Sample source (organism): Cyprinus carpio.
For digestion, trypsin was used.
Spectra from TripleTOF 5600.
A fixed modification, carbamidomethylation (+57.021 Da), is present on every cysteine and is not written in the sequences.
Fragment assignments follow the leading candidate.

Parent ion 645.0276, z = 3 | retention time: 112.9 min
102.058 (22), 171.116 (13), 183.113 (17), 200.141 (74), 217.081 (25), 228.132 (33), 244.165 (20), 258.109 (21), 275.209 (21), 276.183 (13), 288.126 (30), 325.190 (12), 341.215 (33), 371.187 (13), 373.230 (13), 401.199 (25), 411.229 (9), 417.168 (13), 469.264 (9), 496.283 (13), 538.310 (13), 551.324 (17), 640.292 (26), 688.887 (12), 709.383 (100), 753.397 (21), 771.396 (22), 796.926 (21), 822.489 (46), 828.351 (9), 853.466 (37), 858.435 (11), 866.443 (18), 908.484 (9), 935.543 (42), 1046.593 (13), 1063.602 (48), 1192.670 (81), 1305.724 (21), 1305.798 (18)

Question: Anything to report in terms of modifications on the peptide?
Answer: No.

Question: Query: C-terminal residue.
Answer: Lysine, K.

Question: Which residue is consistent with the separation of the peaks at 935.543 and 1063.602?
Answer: The match is glutamine (Q): gap 128.059, residue mass 128.059.

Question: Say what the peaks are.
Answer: 200.141 = a2; 217.081 = int. SE; 228.132 = b2; 275.209 = y2; 341.215 = b3; 371.187 = int. LEQ; 401.199 = int. ISEA; 411.229 = b4-NH3; 551.324 = y4; 688.887 = y12++; 709.383 = y6; 753.397 = y13++; 796.926 = y14++; 853.466 = y15++; 935.543 = y8; 1046.593 = y9-NH3; 1063.602 = y9; 1192.670 = y10; 1305.724 = y11

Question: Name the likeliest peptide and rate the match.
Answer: NLISEALEQLLSAEFKK
Match confidence: high, 99%

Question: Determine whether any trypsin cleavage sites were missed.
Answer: The enzyme failed to cut after K16, giving a count of 1.

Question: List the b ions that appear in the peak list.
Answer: b2 and b3.

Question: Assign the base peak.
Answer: Ion y6 is the peak at m/z 709.383: the last 6 residues (SAEFKK), charge 1+.

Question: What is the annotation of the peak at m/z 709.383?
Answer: That peak, m/z 709.383, is y6: the last 6 residues (SAEFKK), charge 1+.